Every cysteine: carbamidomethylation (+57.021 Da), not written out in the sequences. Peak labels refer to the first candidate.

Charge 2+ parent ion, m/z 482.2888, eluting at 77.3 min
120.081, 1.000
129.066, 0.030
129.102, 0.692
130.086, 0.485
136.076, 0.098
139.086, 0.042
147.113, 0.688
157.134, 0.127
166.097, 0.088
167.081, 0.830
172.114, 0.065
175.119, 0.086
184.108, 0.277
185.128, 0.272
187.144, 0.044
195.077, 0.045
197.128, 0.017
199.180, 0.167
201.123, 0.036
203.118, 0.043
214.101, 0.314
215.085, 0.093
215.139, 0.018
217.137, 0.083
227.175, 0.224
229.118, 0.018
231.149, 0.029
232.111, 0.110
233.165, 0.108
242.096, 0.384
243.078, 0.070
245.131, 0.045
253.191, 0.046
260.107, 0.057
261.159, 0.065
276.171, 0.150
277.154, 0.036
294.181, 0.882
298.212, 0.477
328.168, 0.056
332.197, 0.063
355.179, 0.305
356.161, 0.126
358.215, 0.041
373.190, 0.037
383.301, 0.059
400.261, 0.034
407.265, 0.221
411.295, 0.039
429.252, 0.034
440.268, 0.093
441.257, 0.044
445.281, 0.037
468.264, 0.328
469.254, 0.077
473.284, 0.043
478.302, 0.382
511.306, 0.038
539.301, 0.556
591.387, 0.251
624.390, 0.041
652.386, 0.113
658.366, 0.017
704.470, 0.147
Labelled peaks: y1 +K 147.113, y2 +F 294.181, y3 +L 407.265, y4 +A 478.302, y5 +L 591.387, y6 +L 704.470, b2 +QM 260.107, b3 +L 373.190, y1-H2O 129.102, y1-NH3 130.086, y2-H2O 276.171, y2-NH3 277.154, b2-H2O 242.096, b2-NH3 243.078, b3-H2O 355.179, b3-NH3 356.161, b4-H2O 468.264, b5-H2O 539.301, b6-H2O 652.386, a2 232.111, prec-H2O^2+ 473.284, internal LA-CO 157.134, internal LA 185.128, internal LL-CO 199.180, internal ML-CO 217.137, internal LL 227.175, internal LF-CO 233.165, internal ML 245.131, internal LF 261.159, internal LLA 298.212, internal ALF 332.197, internal MLL 358.215, internal LLAL 411.295, internal MLLA 429.252, internal LALF 445.281, imm F 120.081
Potential peptides: {"QMLLALFK": 0.99}
Modified residues: none
Monoisotopic mass: 962.5623 Da
Matched intensity: 77%
Cleavages seen: 6 of 7
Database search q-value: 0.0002
Protein's organism: Treponema denticola
Precursor neutral mass: 962.563 Da

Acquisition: Taxonomy: Treponema denticola ATCC 35405. Recorded for this sample: strain: ATCC 35405. Protein digestion was performed with trypsin. The experiment used Q Exactive as its mass spectrometer.